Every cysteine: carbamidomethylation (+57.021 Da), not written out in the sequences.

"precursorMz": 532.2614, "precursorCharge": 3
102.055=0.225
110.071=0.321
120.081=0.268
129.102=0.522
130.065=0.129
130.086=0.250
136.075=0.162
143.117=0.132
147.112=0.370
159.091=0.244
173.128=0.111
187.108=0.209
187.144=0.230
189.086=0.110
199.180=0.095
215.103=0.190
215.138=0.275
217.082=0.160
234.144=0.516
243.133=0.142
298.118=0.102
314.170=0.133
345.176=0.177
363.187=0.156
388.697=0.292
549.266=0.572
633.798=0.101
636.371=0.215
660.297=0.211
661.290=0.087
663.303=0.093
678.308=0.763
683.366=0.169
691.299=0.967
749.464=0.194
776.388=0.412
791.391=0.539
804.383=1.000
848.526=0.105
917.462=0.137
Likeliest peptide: SERSSSGLLEWESK
Posterior probability: 0.99
Mods: none
Elemental formula: C67H107N19O26
Precursor error: -0.7 ppm
Intensity explained: 71%
Cleavages seen: 8 of 13
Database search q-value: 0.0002
From protein: Heterogeneous nuclear ribonucleoprotein L (HNRNPL, P14866)
Protein positions: 539-552
Measured neutral mass: 1593.762 Da
Order not shown by the fragments: S1-E2, R3-G7
Peak annotations:
147.112: y1
234.144: y2
363.187: y3
549.266: y4
678.308: y5
791.391: y6
217.082: b2
691.299: b7
804.383: b8
917.462: b9
129.102: y1-H2O
130.086: y1-NH3
345.176: y3-H2O
660.297: y5-H2O
189.086: a2
663.303: a7
776.388: a8
215.138: internal LE-CO
243.133: internal LE
102.055: immonium E
159.091: immonium W

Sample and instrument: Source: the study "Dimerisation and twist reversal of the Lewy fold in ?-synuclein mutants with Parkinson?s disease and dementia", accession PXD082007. The analysed material came from Homo sapiens. Sample conditions: material: brain; extract: sarkosyl-insoluble fraction; method: label-free LC-MS/MS, Q Exactive Plus. Cleavage enzyme: trypsin. Tandem mass spectra were obtained by HCD.